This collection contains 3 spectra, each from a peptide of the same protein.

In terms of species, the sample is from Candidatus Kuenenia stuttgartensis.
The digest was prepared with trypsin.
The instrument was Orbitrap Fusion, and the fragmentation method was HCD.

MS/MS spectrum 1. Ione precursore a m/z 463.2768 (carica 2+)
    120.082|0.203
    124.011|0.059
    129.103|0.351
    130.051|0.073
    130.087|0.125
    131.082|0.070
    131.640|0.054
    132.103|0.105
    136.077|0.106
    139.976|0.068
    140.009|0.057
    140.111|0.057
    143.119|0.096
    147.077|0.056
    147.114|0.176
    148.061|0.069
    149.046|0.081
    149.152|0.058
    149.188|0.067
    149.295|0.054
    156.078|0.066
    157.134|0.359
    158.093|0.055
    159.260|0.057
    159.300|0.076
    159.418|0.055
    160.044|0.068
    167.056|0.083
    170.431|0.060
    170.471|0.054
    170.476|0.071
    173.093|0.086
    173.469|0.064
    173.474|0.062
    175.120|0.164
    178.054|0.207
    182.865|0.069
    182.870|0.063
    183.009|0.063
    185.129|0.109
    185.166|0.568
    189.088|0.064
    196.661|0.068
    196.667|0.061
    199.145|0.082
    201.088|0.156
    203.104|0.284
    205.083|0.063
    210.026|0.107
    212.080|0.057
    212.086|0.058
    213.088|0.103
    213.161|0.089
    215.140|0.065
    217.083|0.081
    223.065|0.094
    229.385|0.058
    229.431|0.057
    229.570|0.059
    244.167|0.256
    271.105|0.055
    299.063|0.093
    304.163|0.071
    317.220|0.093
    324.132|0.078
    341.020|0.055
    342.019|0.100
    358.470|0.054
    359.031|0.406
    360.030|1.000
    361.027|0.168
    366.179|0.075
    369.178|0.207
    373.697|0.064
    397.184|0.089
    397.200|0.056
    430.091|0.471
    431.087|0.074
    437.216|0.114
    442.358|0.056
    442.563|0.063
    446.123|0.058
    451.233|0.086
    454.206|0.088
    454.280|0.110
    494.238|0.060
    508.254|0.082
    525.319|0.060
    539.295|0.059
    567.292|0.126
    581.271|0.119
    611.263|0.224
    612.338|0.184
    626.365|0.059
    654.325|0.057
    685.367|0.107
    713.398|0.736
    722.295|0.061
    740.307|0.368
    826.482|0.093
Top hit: VISTAHGLK (confidence 99%)
Annotation: y1 +K at 147.114; y3 +GL at 317.220; y4 +H at 454.280; y5 +A at 525.319; y6 +T at 626.365; y7 +S at 713.398; y8 +I at 826.482; b2 +VI at 213.161; y1-H2O at 129.103; y1-NH3 at 130.087; a2 at 185.166

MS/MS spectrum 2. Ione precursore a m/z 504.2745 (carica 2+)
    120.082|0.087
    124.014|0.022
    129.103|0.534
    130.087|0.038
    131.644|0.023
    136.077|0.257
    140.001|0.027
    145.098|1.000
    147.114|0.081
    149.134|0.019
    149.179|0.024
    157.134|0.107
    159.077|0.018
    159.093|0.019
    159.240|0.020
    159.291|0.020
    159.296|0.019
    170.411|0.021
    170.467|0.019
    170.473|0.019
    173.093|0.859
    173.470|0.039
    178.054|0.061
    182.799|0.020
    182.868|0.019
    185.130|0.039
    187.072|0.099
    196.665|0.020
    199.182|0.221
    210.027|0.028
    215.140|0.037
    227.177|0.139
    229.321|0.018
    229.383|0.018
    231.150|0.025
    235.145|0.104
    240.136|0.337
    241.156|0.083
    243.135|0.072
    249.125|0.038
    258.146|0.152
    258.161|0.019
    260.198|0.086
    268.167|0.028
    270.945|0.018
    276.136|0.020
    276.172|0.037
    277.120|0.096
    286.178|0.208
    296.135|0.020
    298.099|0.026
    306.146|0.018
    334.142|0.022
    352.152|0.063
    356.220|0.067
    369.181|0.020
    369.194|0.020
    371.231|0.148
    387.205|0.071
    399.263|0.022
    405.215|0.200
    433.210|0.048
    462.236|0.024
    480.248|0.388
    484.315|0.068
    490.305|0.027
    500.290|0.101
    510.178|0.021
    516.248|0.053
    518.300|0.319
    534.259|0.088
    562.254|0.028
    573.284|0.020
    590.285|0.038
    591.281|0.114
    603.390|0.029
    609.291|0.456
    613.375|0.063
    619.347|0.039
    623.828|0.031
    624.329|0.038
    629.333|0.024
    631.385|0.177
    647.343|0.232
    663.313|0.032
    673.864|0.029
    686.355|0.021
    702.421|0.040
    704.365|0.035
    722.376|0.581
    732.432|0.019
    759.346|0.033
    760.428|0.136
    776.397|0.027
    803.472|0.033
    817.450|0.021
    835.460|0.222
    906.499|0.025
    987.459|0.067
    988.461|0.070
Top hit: TAILEKFEG (confidence 99%)
Annotation: y3 +FEG at 352.152; y4 +K at 480.248; y5 +E at 609.291; y6 +L at 722.376; y7 +I at 835.460; y8 +A at 906.499; b2 +TA at 173.093; b3 +I at 286.178; b4 +L at 399.263; b7 +EKF at 803.472; y2-H2O at 187.072; y3-H2O at 334.142; y4-H2O at 462.236; y5-H2O at 591.281; y6-H2O at 704.365; y7-H2O at 817.450; b3-H2O at 268.167; a2 at 145.098; int AI-CO at 157.134; int AI at 185.130; int IL-CO at 199.182; int LE-CO at 215.140; int IL at 227.177; int EK-H2O at 240.136; int LE at 243.135; int FE-CO at 249.125; int EK at 258.146; int KF at 276.172; int FE at 277.120; int ILE at 356.220; int LEK at 371.231; int EKF-H2O at 387.205; int EKF at 405.215; int ILEK at 484.315; int LEKF at 518.300; int EKFE at 534.259; imm. F at 120.082

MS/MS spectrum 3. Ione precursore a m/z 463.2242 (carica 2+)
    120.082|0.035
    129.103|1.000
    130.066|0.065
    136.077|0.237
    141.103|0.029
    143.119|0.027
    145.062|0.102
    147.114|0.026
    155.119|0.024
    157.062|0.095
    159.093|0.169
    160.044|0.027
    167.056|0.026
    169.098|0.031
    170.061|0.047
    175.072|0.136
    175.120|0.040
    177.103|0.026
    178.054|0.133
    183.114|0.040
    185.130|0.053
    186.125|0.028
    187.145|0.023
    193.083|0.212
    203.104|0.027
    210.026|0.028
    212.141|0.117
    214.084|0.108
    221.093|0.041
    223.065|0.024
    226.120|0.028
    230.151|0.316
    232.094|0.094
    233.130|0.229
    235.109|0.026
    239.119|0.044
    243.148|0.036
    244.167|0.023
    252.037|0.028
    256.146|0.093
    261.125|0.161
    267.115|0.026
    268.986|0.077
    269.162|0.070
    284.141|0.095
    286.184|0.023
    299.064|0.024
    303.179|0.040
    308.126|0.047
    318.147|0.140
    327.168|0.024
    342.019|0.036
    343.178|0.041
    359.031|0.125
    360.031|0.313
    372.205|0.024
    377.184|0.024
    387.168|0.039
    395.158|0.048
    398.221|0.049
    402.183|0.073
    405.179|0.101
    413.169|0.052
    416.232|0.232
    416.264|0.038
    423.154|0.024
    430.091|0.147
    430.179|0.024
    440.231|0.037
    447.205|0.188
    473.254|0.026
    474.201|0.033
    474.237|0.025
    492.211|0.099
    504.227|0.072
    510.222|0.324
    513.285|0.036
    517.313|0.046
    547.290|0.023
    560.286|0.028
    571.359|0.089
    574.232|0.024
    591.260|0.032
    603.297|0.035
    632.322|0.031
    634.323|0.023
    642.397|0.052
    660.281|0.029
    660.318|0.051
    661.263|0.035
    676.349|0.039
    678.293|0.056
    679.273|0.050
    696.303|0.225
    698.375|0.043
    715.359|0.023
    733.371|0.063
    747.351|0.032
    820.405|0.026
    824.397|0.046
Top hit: TKWPYGSS (confidence 99%)
Annotation: y2 +SS at 193.083; y4 +YG at 413.169; y5 +P at 510.222; y6 +W at 696.303; y7 +K at 824.397; b2 +TK at 230.151; b3 +W at 416.232; b4 +P at 513.285; b5 +Y at 676.349; b6 +G at 733.371; b7 +S at 820.405; y2-H2O at 175.072; y3-H2O at 232.094; y4-H2O at 395.158; y5-H2O at 492.211; y6-H2O at 678.293; b2-H2O at 212.141; b3-H2O at 398.221; b6-H2O at 715.359; int YGS at 308.126; int PYG at 318.147; int PYGS at 405.179; int WPY at 447.205; int WPYG at 504.227; imm. Y at 136.077; imm. W at 159.093

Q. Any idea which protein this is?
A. Threonine synthase (KsCSTR_15440, Q1Q1K9, Kuenenia stuttgartiensis).

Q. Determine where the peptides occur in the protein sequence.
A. TKWPYGSS (61-68), VISTAHGLK (390-398), TAILEKFEG (434-442).

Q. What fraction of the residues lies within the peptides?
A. 6% (26 of 445 residues).